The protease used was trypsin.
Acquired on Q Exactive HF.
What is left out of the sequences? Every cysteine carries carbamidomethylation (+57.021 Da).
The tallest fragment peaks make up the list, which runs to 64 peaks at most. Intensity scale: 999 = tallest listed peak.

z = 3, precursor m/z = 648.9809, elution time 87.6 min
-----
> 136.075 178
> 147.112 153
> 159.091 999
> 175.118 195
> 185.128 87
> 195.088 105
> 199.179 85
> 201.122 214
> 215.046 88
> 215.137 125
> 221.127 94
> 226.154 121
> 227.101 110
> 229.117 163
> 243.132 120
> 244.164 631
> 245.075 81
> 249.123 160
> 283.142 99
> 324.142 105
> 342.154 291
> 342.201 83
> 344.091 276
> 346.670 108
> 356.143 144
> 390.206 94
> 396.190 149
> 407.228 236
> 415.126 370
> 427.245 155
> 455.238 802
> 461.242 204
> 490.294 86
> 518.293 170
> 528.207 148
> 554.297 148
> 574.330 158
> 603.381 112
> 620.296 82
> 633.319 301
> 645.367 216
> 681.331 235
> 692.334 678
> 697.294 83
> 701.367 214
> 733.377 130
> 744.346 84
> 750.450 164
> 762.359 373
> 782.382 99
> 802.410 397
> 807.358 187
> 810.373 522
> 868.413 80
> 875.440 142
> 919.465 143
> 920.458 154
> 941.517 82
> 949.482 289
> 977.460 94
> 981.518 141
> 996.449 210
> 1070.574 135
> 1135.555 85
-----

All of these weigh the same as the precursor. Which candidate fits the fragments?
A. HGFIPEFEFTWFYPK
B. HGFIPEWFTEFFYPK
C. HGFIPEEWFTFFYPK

C; HGFIPEEWFTFFYPK.

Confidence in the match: 99%
Explained peaks: 147.112 y1+ | 244.164 y2+ | 407.228 y3+ | 554.297 y4+ | 701.367 y5+ | 802.410 y6+ | 949.482 y7+ | 1135.555 y8+ | 195.088 b2+ | 342.154 b3+ | 455.238 b4+ | 681.331 b6+ | 810.373 b7+ | 996.449 b8+ | 226.154 y2-H2O+ | 390.206 y3-NH3+ | 324.142 b3-H2O+ | 427.245 a4+ | 782.382 a7+ | 221.127 internal FT-CO | 227.101 internal PE | 249.123 internal FT | 356.143 internal PEE | 396.190 internal FTF | 136.075 immonium Y | 159.091 immonium W